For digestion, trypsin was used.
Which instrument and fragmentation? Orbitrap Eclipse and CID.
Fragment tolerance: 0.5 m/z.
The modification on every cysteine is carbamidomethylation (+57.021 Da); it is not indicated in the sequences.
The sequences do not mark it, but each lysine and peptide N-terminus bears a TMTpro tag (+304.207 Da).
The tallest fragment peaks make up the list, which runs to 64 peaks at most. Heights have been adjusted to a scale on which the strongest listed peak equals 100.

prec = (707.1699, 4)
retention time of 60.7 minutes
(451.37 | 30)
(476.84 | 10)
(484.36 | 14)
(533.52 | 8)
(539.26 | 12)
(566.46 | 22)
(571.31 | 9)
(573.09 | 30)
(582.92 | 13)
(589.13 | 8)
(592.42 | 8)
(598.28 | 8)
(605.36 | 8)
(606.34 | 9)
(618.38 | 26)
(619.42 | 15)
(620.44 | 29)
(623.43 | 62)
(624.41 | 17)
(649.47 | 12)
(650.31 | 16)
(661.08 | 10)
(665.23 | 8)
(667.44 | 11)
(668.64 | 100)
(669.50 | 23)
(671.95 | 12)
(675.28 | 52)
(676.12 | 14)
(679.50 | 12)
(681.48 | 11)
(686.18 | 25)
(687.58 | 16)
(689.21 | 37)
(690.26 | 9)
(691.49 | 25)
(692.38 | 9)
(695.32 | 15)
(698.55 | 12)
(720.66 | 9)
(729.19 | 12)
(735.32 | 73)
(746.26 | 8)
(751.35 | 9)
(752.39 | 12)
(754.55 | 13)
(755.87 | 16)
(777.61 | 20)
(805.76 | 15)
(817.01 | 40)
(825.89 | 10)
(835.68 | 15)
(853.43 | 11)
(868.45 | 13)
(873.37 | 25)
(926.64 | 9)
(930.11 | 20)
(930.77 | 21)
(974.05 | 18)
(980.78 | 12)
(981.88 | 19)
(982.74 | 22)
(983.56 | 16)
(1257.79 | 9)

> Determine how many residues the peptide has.
Peptide length = 18 residues.

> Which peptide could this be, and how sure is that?
QVGNVTKPTVIISQEGDK
Match probability: 99%
Other candidates: none in contention

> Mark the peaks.
mz,ion
668.64,b7²⁺
623.43,y3
817.01,b10²⁺
451.37,y1
566.46,y2
930.11,b12²⁺
624.41,y3 13C
752.39,y4
571.31,b3-H2O
605.36,y3-H2O
746.26,y11²⁺

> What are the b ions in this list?
b7, b10 and b12.